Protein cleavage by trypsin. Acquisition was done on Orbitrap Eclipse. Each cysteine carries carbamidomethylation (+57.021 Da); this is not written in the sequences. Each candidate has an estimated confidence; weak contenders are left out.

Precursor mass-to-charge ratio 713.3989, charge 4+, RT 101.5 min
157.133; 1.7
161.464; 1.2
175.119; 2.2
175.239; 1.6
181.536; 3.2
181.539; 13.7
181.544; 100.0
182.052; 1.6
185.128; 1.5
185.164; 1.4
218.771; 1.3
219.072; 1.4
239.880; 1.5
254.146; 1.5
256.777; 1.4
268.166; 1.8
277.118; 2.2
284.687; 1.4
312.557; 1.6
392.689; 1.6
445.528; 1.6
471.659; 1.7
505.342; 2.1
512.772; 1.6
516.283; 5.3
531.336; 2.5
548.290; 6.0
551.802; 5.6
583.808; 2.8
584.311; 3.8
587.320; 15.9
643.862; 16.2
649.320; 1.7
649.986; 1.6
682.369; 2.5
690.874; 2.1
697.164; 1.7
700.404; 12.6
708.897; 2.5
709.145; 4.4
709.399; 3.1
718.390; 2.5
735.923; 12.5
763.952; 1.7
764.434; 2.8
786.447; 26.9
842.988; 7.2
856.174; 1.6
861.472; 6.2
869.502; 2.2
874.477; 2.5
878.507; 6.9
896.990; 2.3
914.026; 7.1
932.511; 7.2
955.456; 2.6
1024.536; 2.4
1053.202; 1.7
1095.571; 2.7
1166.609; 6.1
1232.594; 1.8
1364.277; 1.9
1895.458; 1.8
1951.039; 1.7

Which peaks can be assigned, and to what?
175.119 is y1 +R | 531.336 is y4 +TVR | 516.283 is y9(2+) | 551.802 is y10(2+) +A | 587.320 is y11(2+) +A | 643.862 is y12(2+) +L | 700.404 is y13(2+) +L | 735.923 is y14(2+) +A | 786.447 is y15(2+) +T | 842.988 is y16(2+) +L | 878.507 is y17(2+) +A | 914.026 is y18(2+) +A | 861.472 is b7 | 1024.536 is b8 +Y | 512.772 is b8(2+) | 1095.571 is b9 +A | 548.290 is b9(2+) | 1166.609 is b10 +A | 583.808 is b10(2+) | 690.874 is b12(2+) +LT | 869.502 is y7-H2O | 185.164 is a2 | 708.897 is parent-H2O(4+) | 709.145 is parent-NH3(4+) | 157.133 is int(AL-CO) | 185.128 is int(AL) | 584.311 is b10(2+) iso1 | 709.399 is parent-NH3(4+) iso1

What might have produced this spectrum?
1. LVKYDELYAALTALLAAGSQLDTVRR (secure)